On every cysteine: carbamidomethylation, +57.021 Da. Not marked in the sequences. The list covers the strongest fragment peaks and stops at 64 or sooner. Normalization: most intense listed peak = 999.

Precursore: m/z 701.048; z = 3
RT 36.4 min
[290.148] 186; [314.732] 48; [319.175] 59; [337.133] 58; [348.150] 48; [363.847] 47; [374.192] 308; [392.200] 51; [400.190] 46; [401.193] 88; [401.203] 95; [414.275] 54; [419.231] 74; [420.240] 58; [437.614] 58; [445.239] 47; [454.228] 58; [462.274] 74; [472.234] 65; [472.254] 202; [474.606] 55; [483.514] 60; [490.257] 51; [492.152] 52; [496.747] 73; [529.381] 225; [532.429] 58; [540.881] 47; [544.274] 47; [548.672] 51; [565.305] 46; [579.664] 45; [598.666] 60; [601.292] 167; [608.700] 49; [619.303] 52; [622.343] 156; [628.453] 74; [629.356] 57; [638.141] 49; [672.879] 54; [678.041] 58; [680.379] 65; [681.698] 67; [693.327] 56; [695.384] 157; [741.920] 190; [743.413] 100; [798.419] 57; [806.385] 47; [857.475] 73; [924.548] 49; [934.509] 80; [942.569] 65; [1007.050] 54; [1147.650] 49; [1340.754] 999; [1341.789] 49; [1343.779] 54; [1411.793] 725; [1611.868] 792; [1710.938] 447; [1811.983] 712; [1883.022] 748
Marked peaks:
y12: 1340.75
y15: 1611.87
y18: 1883.02
y13: 1411.79
y17: 1811.98
y16: 1710.94
y4: 529.38
b5-H2O: 472.25
y14^2: 741.92
b3: 290.15
b6-H2O: 601.29
parent-NH3^3: 695.38
y11^2: 622.34
int. ATVE: 401.20
y5: 628.45
int. FATV: 419.23
y8: 942.57
y7^2: 414.28
y19-NH3^2: 1007.05
b6: 619.30
b5: 490.26
y8-H2O: 924.55
y5^2: 314.73
Match: AFATVEAAPVSDDQAVILKR (0.99)
PTMs: none
Theoretical neutral mass: 2100.1215 Da
Protein: Two-component response regulator FixJ (fixJ, A0A0H3C6K9)
Residues: 119-138
Protein's organism: Caulobacter vibrioides
Observed mass: 2100.122 Da

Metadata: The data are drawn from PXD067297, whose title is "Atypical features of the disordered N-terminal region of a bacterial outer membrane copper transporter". The biological material was derived from Caulobacter vibrioides NA1000. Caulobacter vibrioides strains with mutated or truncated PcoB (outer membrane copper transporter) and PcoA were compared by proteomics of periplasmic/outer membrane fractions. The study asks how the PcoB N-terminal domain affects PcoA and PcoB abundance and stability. Sample conditions: strain: NA1000; medium: PYE. Digestion: trypsin. MS/MS acquired on timsTOF Pro.